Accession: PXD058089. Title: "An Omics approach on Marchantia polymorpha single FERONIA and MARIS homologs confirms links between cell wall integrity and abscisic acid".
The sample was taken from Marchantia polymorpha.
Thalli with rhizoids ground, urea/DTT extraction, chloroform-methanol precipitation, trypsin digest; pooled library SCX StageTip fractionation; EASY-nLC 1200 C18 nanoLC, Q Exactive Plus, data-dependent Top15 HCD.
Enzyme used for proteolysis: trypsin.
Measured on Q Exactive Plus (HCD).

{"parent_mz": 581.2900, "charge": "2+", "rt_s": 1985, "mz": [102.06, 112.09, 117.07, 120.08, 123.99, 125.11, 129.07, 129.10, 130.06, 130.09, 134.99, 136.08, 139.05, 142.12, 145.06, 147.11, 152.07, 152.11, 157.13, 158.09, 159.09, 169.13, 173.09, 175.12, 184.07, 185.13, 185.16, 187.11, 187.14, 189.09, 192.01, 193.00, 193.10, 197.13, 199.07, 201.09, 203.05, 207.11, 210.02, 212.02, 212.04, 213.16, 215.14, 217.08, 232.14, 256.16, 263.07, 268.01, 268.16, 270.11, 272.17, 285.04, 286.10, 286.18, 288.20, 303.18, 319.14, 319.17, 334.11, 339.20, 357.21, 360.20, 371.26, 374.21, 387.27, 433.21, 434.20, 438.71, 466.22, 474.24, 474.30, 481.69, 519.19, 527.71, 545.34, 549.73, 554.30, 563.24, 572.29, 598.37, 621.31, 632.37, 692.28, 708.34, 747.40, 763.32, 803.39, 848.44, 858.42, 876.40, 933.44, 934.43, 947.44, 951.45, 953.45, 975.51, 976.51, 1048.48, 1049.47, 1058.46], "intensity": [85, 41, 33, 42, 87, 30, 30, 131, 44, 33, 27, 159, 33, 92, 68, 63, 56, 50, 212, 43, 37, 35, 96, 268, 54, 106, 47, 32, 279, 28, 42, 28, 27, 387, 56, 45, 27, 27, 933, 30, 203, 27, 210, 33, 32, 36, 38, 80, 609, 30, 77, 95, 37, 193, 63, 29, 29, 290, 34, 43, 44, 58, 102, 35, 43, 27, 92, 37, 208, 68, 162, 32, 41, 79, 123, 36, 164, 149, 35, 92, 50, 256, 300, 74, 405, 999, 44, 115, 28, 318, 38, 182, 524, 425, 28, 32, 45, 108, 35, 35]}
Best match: LTAIAEEN[+0.9840]GSR (high, 99%)
Order not shown by the fragments: G9-S10
Peak identities:
763.32 → y7
268.16 → b3-H2O
947.44 → y9
197.13 → b2-H2O
876.40 → y8
692.28 → y6
319.17 → y3
187.14 → a2
175.12 → y1
157.13 → int. AI-CO
215.14 → b2
286.18 → b3
563.24 → y5
1048.48 → y10
185.13 → int. AI
173.09 → int. TA
434.20 → y4
102.06 → immonium E
145.06 → int. GS
201.09 → int. AE
357.21 → int. TAIA
158.09 → y1-NH3
112.09 → immonium R-NH3
438.71 → y8++
256.16 → int. AIA
572.29 → parent-H2O++
117.07 → int. GS-CO